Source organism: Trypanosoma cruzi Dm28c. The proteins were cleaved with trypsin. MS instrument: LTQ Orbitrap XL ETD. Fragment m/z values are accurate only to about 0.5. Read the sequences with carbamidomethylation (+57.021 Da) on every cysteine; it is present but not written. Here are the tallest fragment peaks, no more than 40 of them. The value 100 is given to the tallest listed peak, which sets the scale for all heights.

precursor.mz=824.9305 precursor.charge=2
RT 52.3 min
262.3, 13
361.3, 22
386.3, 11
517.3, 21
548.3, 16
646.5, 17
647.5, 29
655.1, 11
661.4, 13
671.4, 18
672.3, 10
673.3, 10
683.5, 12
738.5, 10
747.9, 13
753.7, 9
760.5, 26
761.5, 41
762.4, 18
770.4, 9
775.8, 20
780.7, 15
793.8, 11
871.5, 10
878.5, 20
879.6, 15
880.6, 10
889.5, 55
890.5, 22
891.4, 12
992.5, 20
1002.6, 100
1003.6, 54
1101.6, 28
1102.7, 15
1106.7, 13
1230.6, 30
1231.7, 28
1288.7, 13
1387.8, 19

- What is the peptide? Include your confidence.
  VYGVEVLQDEGVVSR
Certainty: almost certain, 99%

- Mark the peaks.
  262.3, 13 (y2)
361.3, 22 (y3)
386.3, 11 (unassigned)
517.3, 21 (y5)
548.3, 16 (b5)
646.5, 17 (y6)
647.5, 29 (b6)
655.1, 11 (unassigned)
661.4, 13 (unassigned)
671.4, 18 (unassigned)
672.3, 10 (unassigned)
673.3, 10 (unassigned)
683.5, 12 (unassigned)
738.5, 10 (unassigned)
747.9, 13 (unassigned)
753.7, 9 (unassigned)
760.5, 26 (b7)
761.5, 41 (y7)
762.4, 18 (y7+i)
770.4, 9 (unassigned)
775.8, 20 (y14^2)
780.7, 15 (unassigned)
793.8, 11 (unassigned)
871.5, 10 (b8-NH3 or y8-H2O)
878.5, 20 (unassigned)
879.6, 15 (unassigned)
880.6, 10 (unassigned)
889.5, 55 (y8)
890.5, 22 (y8+i)
891.4, 12 (unassigned)
992.5, 20 (unassigned)
1002.6, 100 (y9)
1003.6, 54 (unassigned)
1101.6, 28 (y10)
1102.7, 15 (y10+i)
1106.7, 13 (unassigned)
1230.6, 30 (y11)
1231.7, 28 (y11+i)
1288.7, 13 (b12)
1387.8, 19 (b13)

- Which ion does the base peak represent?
  That's y9 at m/z 1002.6, in other words the last 9 residues (LQDEGVVSR), charge 1+.

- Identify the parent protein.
  fumarate reductase (NADH) (C4B63_15g18, A0A2V2VT04), residues 562 to 576 (not unique: other genes encoding it, 6).

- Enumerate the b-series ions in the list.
  b5, b6, b7, b12 and b13.

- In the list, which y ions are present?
  y2, y3, y5, y6, y7, y8, y9, y10, y11 and y14.